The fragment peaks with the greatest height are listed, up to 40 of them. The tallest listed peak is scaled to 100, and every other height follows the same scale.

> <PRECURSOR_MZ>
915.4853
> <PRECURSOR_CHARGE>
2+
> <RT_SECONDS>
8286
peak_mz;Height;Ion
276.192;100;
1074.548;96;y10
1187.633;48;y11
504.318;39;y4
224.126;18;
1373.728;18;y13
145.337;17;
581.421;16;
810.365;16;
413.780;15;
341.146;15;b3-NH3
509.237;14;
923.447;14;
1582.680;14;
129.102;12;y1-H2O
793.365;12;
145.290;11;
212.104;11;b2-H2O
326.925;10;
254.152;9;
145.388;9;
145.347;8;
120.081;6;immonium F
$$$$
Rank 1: QTQVSVLPEGGETPLFK, fairly confident, 90%
Chemical formula: C82H132N20O27
Calculated mass: 1828.9571 Da
Cleavages seen: 4 of 16
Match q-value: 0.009
Neutral mass: 1828.956 Da

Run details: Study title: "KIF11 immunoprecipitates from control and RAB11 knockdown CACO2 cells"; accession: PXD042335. Sample species: Homo sapiens. Conditions of this sample: strain: Caco2; material: cell lysate immunoprecipitate; genotype: control; treatment: anti-KIF11 immunoprecipitation. Protein cleavage by trypsin. Run on Q Exactive HF, fragmented with HCD.